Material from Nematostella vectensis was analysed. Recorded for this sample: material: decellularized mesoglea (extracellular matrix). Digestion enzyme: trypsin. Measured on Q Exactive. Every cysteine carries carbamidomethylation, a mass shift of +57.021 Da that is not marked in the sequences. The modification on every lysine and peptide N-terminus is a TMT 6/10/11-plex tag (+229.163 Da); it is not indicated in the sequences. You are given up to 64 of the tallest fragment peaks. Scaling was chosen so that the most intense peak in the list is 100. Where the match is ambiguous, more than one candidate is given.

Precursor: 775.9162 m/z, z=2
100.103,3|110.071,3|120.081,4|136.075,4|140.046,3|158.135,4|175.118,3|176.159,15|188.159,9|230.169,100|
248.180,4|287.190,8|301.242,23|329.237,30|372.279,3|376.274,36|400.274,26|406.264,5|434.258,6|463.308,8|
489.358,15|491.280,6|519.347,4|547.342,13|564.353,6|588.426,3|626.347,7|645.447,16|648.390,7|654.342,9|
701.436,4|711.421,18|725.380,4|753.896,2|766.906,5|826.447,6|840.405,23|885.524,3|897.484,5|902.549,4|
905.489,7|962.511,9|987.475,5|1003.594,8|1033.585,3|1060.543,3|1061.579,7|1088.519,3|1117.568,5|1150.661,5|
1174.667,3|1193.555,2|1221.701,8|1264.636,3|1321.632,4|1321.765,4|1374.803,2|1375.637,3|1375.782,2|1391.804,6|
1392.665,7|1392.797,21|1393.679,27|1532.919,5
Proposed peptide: GFGYADFTSK (0.99)
PTMs: only the fixed ones; Molecular formula: C67[13C]8H109N13[15N]2O20; Calculated mass: 1549.8182 Da; Share of listed intensity explained: 46%; Bond coverage: 9 of 9; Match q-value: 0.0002; From protein: Serine/arginine-rich splicing factor 2 (NEMVEDRAFT_v1g244349, A7SCR4); Taxon: Nematostella vectensis; Observed mass: 1549.818 Da
Fragment annotation: Imm-F (120.081), Imm-Y (136.075), cleaved tag (230.169), b1+ (287.190), y1+ (376.274), a2+ (406.264), b2+ (434.258), y2+ (463.308), b3+ (491.280), y3+ (564.353), a4+ (626.347), b4+ (654.342), y4+ (711.421), b5+ (725.380), parent-H2O++ (766.906), y5+ (826.447), b6+ (840.405), y6+ (897.484), b7+ (987.475), y7+ (1060.543), b8+ (1088.519), y8+ (1117.568), y9+ (1264.636)